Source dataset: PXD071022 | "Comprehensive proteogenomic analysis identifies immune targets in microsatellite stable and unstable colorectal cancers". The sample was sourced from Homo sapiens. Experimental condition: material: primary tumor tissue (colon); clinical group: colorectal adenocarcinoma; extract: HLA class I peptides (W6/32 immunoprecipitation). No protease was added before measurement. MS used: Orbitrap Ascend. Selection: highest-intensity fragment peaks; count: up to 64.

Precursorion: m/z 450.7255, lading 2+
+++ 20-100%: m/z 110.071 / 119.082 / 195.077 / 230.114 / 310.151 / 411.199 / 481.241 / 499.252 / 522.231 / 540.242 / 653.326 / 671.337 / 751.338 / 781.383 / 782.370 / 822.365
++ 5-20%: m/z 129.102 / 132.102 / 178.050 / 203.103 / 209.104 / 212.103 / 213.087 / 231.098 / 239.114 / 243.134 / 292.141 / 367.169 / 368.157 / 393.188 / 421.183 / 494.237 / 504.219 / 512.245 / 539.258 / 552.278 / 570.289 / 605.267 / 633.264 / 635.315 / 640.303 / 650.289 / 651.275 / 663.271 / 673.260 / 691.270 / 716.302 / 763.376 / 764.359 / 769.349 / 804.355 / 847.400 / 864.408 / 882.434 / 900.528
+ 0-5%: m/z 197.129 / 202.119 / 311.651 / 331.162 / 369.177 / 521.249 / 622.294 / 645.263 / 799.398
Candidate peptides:
- TQTAHTEL (prob. 0.99)
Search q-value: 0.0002
Protein's organism: Homo sapiens
Observed mass: 899.436 Da
Annotated peaks: 110.071 -> immonium H, 132.102 -> y1, 202.119 -> a2, 203.103 -> internal TE-CO, 209.104 -> internal AH, 212.103 -> b2-H2O, 213.087 -> b2-NH3, 230.114 -> b2, 231.098 -> internal TE, 239.114 -> internal HT, 243.134 -> y2-H2O, 292.141 -> internal TAH-H2O, 310.151 -> internal TAH, 311.651 -> b6-H2O++, 331.162 -> b3, 368.157 -> internal HTE, 411.199 -> internal TAHT, 481.241 -> y4-H2O, 499.252 -> y4, 521.249 -> b5-H2O, 522.231 -> b5-NH3, 539.258 -> b5, 552.278 -> y5-H2O, 570.289 -> y5, 622.294 -> b6-H2O, 640.303 -> b6, 653.326 -> y6-H2O, 671.337 -> y6, 751.338 -> b7-H2O, 769.349 -> b7, 781.383 -> y7-H2O, 782.370 -> y7-NH3, 799.398 -> y7